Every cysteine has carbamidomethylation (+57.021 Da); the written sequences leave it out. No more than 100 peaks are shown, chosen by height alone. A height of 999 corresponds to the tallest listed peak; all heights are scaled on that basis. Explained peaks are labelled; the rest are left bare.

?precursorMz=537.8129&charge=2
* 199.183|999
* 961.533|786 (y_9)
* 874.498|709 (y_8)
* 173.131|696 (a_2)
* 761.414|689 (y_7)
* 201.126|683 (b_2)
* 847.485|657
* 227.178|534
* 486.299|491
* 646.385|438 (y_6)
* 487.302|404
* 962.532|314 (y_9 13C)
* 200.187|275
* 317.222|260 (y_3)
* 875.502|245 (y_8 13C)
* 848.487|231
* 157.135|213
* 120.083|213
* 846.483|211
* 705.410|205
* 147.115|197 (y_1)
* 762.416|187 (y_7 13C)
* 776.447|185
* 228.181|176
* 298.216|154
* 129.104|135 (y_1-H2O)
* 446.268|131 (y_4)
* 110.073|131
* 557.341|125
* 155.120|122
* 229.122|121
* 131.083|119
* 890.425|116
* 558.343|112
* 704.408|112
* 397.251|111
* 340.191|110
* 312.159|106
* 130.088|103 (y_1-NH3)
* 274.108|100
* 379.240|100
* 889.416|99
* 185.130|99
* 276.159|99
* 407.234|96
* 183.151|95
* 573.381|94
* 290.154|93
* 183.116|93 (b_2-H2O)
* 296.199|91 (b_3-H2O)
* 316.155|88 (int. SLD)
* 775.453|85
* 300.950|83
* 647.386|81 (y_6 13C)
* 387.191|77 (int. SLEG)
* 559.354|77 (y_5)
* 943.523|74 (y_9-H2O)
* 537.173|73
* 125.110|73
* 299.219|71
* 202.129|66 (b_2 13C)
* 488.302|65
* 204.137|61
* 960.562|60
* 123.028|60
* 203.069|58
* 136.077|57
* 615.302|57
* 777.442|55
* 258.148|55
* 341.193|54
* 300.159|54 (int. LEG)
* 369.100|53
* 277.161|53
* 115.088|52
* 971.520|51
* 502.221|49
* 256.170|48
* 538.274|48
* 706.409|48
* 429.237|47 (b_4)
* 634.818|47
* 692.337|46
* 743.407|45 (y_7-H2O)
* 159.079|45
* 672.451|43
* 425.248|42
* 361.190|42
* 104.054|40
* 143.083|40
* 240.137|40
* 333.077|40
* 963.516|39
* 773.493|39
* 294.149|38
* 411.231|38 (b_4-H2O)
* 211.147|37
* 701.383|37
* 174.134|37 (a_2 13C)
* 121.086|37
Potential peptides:
#1 LSLDSLEGIK (99%)
Precursor mass error: +13.4 ppm | Matched intensity: 41% | Bonds covered: 8 of 9 | Measured neutral mass: 1073.611 Da
Probable co-eluting peptide: LLAAFAPIEK, charge 2, m/z 536.83; its peaks: b_2 (227.178), y_2 (276.159), b_3 (298.216), y_4 (486.299), y_6 (704.408), y_8 (846.483)

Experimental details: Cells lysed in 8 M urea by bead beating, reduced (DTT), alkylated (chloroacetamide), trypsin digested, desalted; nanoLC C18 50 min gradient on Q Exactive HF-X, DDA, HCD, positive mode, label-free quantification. Experimental condition: material: bacterial cells; medium: meat simulation medium; time: exponential growth phase. Digestion: trypsin. MS/MS on Q Exactive HF-X, fragmentation by HCD.